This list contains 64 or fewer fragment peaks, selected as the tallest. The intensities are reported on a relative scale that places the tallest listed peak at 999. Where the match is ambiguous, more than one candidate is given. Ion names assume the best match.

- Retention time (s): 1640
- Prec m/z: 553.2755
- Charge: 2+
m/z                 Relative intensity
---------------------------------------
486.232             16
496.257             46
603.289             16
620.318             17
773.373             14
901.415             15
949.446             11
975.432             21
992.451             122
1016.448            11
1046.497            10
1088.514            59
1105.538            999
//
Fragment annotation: y5 at 620.318 | y8 +EAE at 949.446 | b4 at 486.232 | b6 +MR at 773.373 | y5-NH3 at 603.289 | p at 1105.538
Candidates:
  REAEMRNSI | 90%
Elemental formula: C43H76N16O16S
Theoretical neutral mass: 1104.5346 Da
Intensity explained: 79%
Bonds covered: 3 of 8
From protein: Programmed cell death protein 5 (PDCD5, O14737)
Location: 35-43
Neutral mass: 1104.536 Da

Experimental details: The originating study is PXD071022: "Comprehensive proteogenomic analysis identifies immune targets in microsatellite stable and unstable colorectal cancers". The biological source of the sample is Homo sapiens. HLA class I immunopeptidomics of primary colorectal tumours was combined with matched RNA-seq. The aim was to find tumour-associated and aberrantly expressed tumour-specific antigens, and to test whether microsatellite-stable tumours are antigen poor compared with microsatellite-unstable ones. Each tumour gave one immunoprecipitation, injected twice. Digestion enzyme: none used. The data come from Orbitrap Ascend.